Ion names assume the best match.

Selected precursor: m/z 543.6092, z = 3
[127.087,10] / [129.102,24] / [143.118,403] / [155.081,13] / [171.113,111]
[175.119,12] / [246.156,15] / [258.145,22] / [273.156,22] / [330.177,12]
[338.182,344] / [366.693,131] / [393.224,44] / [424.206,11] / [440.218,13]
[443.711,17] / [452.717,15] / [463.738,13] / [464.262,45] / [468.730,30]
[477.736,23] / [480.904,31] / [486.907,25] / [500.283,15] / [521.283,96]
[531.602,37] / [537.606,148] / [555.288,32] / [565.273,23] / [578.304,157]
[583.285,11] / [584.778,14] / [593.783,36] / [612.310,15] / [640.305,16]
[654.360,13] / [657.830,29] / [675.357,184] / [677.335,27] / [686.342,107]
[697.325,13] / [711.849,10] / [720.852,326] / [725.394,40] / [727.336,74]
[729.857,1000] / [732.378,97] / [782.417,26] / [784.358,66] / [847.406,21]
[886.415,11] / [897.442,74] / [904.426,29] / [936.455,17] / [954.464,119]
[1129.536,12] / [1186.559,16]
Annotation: 175.119 y1 +R, 246.156 y2 +A, 393.224 y3 +F, 464.262 y4 +A, 521.283 y5 +G, 578.304 y6 +G, 675.357 y7 +P, 338.182 y7^2+, 732.378 y8 +G, 366.693 y8^2+, 847.406 y9 +D, 424.206 y9^2+, 904.426 y10 +G, 452.717 y10^2+, 1129.536 y13 +PGA, 565.273 y13^2+, 1186.559 y14 +G, 593.783 y14^2+, 657.830 y15^2+ +K, 686.342 y16^2+ +G, 729.857 y17^2+ +S, 486.907 y17^3+, 171.113 b2 +GI, 258.145 b3 +S, 500.283 b6 +GKG, 654.360 b8 +PG, 725.394 b9 +A, 782.417 b10 +G, 897.442 b11 +D, 954.464 b12 +G, 477.736 b12^2+, 583.285 b15^2+ +PGG, 886.415 y10-H2O, 443.711 y10-H2O^2+, 584.778 y14-H2O^2+, 677.335 y16-H2O^2+, 720.852 y17-H2O^2+, 440.218 b11-H2O^2+, 936.455 b12-H2O, 468.730 b12-H2O^2+, 143.118 a2, 537.606 prec-H2O^3+, 127.087 int GP-CO, 155.081 int GP, 273.156 int SGK, 330.177 int SGKG
Likeliest peptide: GISGKGPGAGDGPGGAFAR (firm, 99%)
PTMs: none
Molecular formula: C69H109N23O23
Theoretical neutral mass: 1627.8067 Da
Precursor error: -0.5 ppm
Cleavages seen: 16 of 18
Measured neutral mass: 1627.806 Da
Order not shown by the fragments: G1-I2, P7-G8

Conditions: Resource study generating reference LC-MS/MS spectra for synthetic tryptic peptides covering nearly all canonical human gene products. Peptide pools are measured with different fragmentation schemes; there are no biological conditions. Sample conditions: run type: standard. The method of fragmentation was HCD. Material: synthetic peptides.